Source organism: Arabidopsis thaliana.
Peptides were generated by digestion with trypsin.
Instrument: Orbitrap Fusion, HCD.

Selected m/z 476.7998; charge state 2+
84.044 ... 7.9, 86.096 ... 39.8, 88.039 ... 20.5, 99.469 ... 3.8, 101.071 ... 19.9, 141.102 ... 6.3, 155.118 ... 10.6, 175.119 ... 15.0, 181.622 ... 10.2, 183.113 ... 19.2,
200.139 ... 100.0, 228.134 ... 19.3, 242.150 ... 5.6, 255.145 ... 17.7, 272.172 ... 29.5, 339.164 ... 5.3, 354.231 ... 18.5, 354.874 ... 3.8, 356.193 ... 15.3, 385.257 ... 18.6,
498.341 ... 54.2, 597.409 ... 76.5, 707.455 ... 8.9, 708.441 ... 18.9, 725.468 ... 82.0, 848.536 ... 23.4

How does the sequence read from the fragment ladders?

The precursor ion at m/z 476.7998 carries charge 2+, so its neutral mass is 951.585 Da.

The y series goes from the C-terminus, and its starting value is water plus a proton (19.018):
y1 175.119: +156.101 = R
y2 272.172: +97.053 = P
y3 385.257: +113.085 = L/I
y4 498.341: +113.084 = L/I
y5 597.409: +99.068 = V
y6 725.468: +128.059 = Q
Remaining mass between the last y ion and MH+: 227.12 = a gap that may be A + R, or L/I + N, or Q + V (this step gives no order)

b series, reading in from the N-terminus, initial value a proton (1.007):
b2 228.134: +227.127 = a gap that may be A + R, or L/I + N, or Q + V (this step gives no order)
b3 356.193: +128.059 = Q

Together the steps give <227.127>QVLLPR, with each open stretch written as its mass. L stands for leucine or isoleucine, which have the same mass.

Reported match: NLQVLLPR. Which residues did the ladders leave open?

227.127: NL, 227.127 by calculation
Whole peptide: calculated 951.587 Da, measured 951.585.

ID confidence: 99%
Matched peaks:
84.044: imm(Q-NH3)
86.096: imm(L/I)
101.071: imm(Q)
175.119: y1
200.139: a2
228.134: b2
242.150: int. LQ
255.145: y2-NH3
272.172: y2
339.164: b3-NH3
356.193: b3
385.257: y3
498.341: y4
597.409: y5
708.441: y6-NH3
725.468: y6